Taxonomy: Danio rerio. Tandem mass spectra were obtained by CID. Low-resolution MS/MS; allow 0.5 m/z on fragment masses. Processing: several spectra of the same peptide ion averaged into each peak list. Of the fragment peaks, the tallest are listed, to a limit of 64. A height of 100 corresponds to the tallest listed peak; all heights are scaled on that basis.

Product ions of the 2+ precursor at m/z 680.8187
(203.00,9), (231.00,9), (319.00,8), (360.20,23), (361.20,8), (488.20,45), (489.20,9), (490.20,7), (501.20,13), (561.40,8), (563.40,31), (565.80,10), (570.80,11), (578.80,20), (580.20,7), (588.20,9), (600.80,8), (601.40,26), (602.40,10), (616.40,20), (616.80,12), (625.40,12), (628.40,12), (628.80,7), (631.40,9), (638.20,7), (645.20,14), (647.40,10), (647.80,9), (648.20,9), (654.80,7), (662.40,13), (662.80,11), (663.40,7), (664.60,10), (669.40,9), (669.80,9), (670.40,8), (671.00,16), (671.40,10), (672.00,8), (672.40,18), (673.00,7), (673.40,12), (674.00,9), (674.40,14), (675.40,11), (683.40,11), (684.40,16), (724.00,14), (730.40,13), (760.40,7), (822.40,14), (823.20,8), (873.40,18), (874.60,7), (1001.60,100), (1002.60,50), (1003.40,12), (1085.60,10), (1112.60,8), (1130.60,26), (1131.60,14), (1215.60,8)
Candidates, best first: {"MVEPSSELPDEK": "high"}
Elemental formula: C57H93N13O23S
Monoisotopic mass: 1359.6228 Da
Share of listed intensity explained: 45%
Peaks accounted for: 1001.60: y9+ | 1002.60: y9+ iso1 | 488.20: y4+ | 601.40: y5+ | 1130.60: y10+ | 360.20: b3+ | 873.40: b8+ | 1131.60: y10+ iso1 | 501.20: y9++ | 730.40: y6+ | 602.40: y5+ iso1 | 565.80: y10++ | 1085.60: b10+ | 631.40: b6+ | 489.20: y4+ iso1 | 361.20: b3+ iso1 | 1112.60: y10-H2O+ | 760.40: b7+ | 874.60: b8+ iso1